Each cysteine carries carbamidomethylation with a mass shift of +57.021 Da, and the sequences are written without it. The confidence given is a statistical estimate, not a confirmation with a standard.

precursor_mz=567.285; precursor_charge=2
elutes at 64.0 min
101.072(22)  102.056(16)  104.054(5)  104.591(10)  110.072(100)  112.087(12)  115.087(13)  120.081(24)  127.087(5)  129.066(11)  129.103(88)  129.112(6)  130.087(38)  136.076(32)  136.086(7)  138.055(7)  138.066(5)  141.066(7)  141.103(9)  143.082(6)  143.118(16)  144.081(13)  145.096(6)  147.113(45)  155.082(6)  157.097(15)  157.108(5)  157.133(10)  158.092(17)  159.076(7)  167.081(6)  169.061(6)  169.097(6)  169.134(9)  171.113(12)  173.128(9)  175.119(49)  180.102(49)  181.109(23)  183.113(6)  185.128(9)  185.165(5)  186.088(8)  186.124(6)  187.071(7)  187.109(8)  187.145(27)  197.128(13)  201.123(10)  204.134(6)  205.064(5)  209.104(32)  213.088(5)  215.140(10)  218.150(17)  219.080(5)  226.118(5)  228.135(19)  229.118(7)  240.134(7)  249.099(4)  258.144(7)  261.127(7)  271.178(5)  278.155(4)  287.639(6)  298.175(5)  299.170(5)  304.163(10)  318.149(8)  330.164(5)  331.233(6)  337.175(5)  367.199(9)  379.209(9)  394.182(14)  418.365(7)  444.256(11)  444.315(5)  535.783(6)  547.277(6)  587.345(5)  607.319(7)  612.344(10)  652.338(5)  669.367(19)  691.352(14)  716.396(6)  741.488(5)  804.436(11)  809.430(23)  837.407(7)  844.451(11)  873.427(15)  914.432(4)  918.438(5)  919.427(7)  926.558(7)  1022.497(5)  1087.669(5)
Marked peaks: y1 at 175.119; y2 at 304.163; y5 at 587.345; y6 at 716.396; y7 at 844.451; b2 at 143.082; y1-H2O at 157.108; y1-NH3 at 158.092; b3-CH4SO at 226.118; a2 at 115.087; immonium Q at 101.072; immonium E at 102.056; immonium M at 104.054; immonium R-NH3 at 112.087; immonium R at 129.112
Potential peptides:
  AAM(ox)QEVLAER, probability 0.90
Formula: C46H80N14O17S
Calculated monoisotopic mass: 1132.5547 Da
Explained intensity: 15%
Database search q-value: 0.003
Protein's organism: Bordetella bronchiseptica
Probably mixed in: HAGQPTVILAK, 2+, precursor 567.84. Ions: y1 at 147.113; b2 at 209.104; y2 at 218.150; y3 at 331.233; b4 at 394.182; y4 at 444.315; b7 at 691.352; y7 at 741.488; b8 at 804.436

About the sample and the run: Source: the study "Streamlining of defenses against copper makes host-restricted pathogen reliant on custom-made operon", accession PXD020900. The sample under study is from Bordetella bronchiseptica. Recorded for this sample: material: cells; medium: Stainer-Scholte medium. Proteins were cut into peptides with trypsin. The experiment used Q Exactive as its mass spectrometer.